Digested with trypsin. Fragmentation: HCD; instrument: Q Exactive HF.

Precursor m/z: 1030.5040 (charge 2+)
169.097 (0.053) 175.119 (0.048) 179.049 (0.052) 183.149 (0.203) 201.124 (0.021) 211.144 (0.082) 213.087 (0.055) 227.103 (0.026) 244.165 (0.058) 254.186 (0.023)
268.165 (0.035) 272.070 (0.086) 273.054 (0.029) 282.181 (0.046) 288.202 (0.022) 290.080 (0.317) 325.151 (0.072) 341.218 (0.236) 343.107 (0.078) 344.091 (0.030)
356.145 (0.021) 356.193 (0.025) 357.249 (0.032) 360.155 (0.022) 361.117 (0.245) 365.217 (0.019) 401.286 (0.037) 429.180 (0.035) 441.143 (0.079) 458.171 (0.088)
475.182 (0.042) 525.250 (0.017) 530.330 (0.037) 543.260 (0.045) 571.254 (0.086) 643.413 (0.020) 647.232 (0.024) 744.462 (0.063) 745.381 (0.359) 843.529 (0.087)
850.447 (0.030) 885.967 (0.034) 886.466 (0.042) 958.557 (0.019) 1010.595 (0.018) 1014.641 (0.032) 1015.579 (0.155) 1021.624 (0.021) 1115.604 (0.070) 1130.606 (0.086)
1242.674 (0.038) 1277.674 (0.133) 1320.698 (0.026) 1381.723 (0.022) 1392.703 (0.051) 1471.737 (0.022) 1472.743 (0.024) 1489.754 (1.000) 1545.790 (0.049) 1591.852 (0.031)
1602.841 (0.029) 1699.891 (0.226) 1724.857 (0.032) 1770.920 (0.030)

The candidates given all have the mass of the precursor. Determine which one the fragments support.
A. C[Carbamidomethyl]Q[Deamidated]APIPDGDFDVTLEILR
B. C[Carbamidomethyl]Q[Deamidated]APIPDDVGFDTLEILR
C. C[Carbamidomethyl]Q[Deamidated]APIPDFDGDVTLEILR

Answer: C

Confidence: 0.99
Identified fragments: AP internal 169.097 | y1 175.119 | PI-CO internal 183.149 | VT internal 201.124 | PI internal 211.144 | PD internal 213.087 | b2-H2O 272.070 | b2-NH3 273.054 | API internal 282.181 | y2 288.202 | b2 290.080 | b3-H2O 343.107 | b3-NH3 344.091 | PDF internal 360.155 | b3 361.117 | y3 401.286 | b4-NH3 441.143 | b4 458.171 | PDFD internal 475.182 | y4 530.330 | a5 543.260 | b5 571.254 | y5 643.413 | PDFDGD internal 647.232 | y6 744.462 | y13^2 745.381 | y7 843.529 | y15^2 850.447 | y16^2 885.967 | y16^2 M+1 886.466 | y8 958.557 | y9 1015.579 | y10 1130.606 | y11 1277.674 | y12 1392.703 | y13-H2O 1471.737 | y13-H2O M+1 1472.743 | y13 1489.754 | y14 1602.841 | y15 1699.891 | y16 1770.920